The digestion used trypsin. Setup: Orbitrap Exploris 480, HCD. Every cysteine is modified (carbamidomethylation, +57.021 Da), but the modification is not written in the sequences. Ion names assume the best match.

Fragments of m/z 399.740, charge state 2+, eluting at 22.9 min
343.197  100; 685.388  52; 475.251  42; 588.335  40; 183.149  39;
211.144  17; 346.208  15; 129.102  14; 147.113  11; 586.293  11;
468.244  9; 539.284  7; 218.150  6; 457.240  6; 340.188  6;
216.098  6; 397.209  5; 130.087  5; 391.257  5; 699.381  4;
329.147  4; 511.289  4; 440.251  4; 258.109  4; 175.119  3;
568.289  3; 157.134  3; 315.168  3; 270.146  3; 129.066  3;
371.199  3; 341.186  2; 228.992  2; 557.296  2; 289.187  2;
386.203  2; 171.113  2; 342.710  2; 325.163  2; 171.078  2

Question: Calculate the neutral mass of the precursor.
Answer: It is 797.465 Da, since (m/z − 1.00728) × 2 gives that value.

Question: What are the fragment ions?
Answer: 147.113 [y1 +K]; 218.150 [y2 +A]; 289.187 [y3 +A]; 346.208 [y4 +G]; 475.251 [y5 +E]; 588.335 [y6 +I]; 685.388 [y7 +P]; 343.197 [y7²⁺]; 211.144 [b2 +IP]; 129.102 [y1-H2O]; 130.087 [y1-NH3]; 457.240 [y5-H2O]; 183.149 [a2]; 129.066 [int(GA)]; 258.109 [int(EGA)]; 329.147 [int(EGAA)]; 340.188 [int(PIE)]; 397.209 [int(PIEG)]; 468.244 [int(PIEGA)]; 539.284 [int(PIEGAA)]

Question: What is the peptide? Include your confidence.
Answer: IPIEGAAK
Est. probability: 99%
Likely also present: TNVAIIGTGHSK (3+, m/z 399.89): 216.098 [b2]; 315.168 [b3]; 386.203 [b4]; 586.293 [y6]; 699.381 [y7]